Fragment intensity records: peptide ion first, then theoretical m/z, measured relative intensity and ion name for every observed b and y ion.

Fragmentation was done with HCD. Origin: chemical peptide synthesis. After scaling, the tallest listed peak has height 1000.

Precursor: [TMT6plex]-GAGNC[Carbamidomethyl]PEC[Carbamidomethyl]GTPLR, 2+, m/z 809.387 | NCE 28
175.1190:500 "y1"
385.2558:500 "y3"
689.3239:1000 "b5"
703.3556:500 "y6"
915.4192:500 "b7"
929.4509:500 "y8"

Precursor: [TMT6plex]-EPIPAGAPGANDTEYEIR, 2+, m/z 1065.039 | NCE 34
175.1190:190 "y1"
288.2030:250 "y2"
359.2128:1000 "b1"
456.2656:510 "b2"
569.3496:870 "b3"
580.3090:100 "y4"
632.7938:160 "y11^2"
737.4395:100 "b5"
780.8681:210 "y15^2"
794.4610:100 "b6"
810.3992:420 "y6"
865.4981:300 "b7"
885.9365:130 "y17^2"
1264.5804:410 "y11"
1319.6793:80 "b12"
1392.6390:150 "y13"
1560.7289:630 "y15"
1770.8657:200 "y17"

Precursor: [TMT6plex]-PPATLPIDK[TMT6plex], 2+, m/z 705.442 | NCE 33
327.2230:60 "b1"
376.2757:1000 "y1"
424.2757:10 "b2"
491.3027:110 "y2"
495.3128:100 "b3"
596.3605:230 "b4"
604.3867:20 "y3"
701.4395:750 "y4"
709.4446:430 "b5"
814.5236:100 "y5"
915.5712:70 "y6"
919.5814:40 "b7"
986.6083:30 "y7"
1034.6084:300 "b8"
1083.6611:210 "y8"

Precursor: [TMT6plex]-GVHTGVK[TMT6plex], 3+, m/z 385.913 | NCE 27
238.1757:20 "y2^2"
262.1631:610 "b3^2"
287.1917:40 "b1"
312.6870:320 "b4^2"
317.2103:60 "y4^2"
341.1977:260 "b5^2"
376.2757:670 "y1"
386.2601:1000 "b2"
390.7319:90 "b6^2"
475.3441:290 "y2"
523.3190:320 "b3"
532.3656:750 "y3"
633.4133:350 "y4"

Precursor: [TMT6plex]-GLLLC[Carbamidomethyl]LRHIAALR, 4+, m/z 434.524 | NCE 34
175.1190:350 "y1"
272.1843:10 "y5^2"
287.1917:300 "b1"
288.2030:70 "y2"
340.7137:40 "y6^2"
359.2401:280 "y3"
370.5502:10 "y9^3"
398.2444:10 "b8^3"
400.2757:1000 "b2"
408.2449:10 "y10^3"
418.7643:60 "y7^2"
430.2773:600 "y4"
475.3063:260 "y8^2"
513.3598:720 "b3"
528.3335:670 "b7^2"
543.3613:130 "y5"
555.3217:850 "y9^2"
596.8629:270 "b8^2"
611.8637:430 "y10^2"
626.4438:140 "b4"
668.4057:50 "y11^2"
680.4202:160 "y6"
786.4745:60 "b5"
899.5586:40 "b6"
1055.6597:30 "b7"

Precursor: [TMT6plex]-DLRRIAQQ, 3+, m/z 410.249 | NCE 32
147.0764:80 "y1"
345.1971:820 "b1"
385.7454:20 "b4^2"
442.7749:1000 "y7^2"
477.8059:70 "b6^2"
541.8352:50 "b7^2"
615.3573:10 "y5"

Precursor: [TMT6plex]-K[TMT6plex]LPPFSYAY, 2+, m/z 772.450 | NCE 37
182.0812:150 "y1"
253.1183:110 "y2"
447.8125:20 "b4^2"
521.3467:510 "b5^2"
564.8627:1000 "b6^2"
587.4281:750 "b1"
646.3943:320 "b7^2"
681.9129:180 "b8^2"
700.5121:620 "b2"
747.3348:40 "y6"
797.5649:30 "b3"
844.3876:280 "y7"
1041.6862:80 "b5"
1128.7181:150 "b6"

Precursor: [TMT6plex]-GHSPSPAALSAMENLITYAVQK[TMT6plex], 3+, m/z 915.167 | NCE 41
287.1917:120 "b1"
348.1873:220 "b5^2"
376.2757:780 "y1"
424.2506:210 "b2"
432.2323:670 "b7^2"
467.7508:1000 "b8^2"
504.3343:470 "y2"
511.2826:390 "b3"
524.2928:350 "b9^2"
567.8089:260 "b10^2"
603.4027:240 "y3"
674.4398:300 "y4"
695.3674:350 "b5"
733.3690:90 "b13^2"
790.3904:100 "b14^2"
837.5032:220 "y5"
934.4944:110 "b8"
938.5508:310 "y6"
1051.6349:90 "y7"

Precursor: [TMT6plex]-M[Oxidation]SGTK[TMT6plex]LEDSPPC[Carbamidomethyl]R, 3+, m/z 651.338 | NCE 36
175.1190:200 "y1"
377.2056:20 "b1"
432.2024:20 "y3"
490.2860:50 "b5^2"
529.2551:130 "y4"
546.8280:30 "b6^2"
611.3493:30 "b7^2"
616.2872:1000 "y5"
665.8530:80 "y9^2"
668.8628:250 "b8^2"
712.3788:90 "b9^2"
716.3768:20 "y10^2"
731.3141:60 "y6"
744.8875:200 "y11^2"
760.9052:10 "b10^2"
788.4036:160 "y12^2"
860.3567:30 "y7"
889.4469:20 "b12^2"
973.4407:40 "y8"

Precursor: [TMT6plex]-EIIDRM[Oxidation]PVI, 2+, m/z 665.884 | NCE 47
231.1703:250 "y2"
328.2231:160 "y3"
359.2128:970 "b1"
428.7581:520 "b5^2"
472.2969:1000 "b2"
585.3809:730 "b3"
700.4079:930 "b4"

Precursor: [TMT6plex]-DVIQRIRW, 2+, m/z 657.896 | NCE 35
205.0972:51 "y1"
345.1971:372 "b1"
361.1983:51 "y2"
421.2583:103 "b5^2"
444.2656:115 "b2"
474.2823:51 "y3"
477.8003:38 "b6^2"
485.8009:551 "y7^2"
555.8509:1000 "b7^2"
557.3496:128 "b3"
630.3834:26 "y4"
685.4082:64 "b4"
841.5093:26 "b5"
871.5261:13 "y6"
970.5945:51 "y7"

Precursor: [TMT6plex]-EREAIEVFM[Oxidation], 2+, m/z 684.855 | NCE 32
166.0532:380 "y1"
313.1216:370 "y2"
358.2004:30 "b4^2"
359.2128:20 "b1"
412.1901:30 "y3"
414.7425:80 "b5^2"
479.2638:1000 "b6^2"
515.3139:170 "b2"
528.7980:780 "b7^2"
541.2327:10 "y4"
602.3322:650 "b8^2"
644.3565:90 "b3"
715.3936:30 "b4"
828.4777:110 "b5"
957.5203:770 "b6"
1010.4976:20 "y8"
1056.5887:460 "b7"
1203.6571:170 "b8"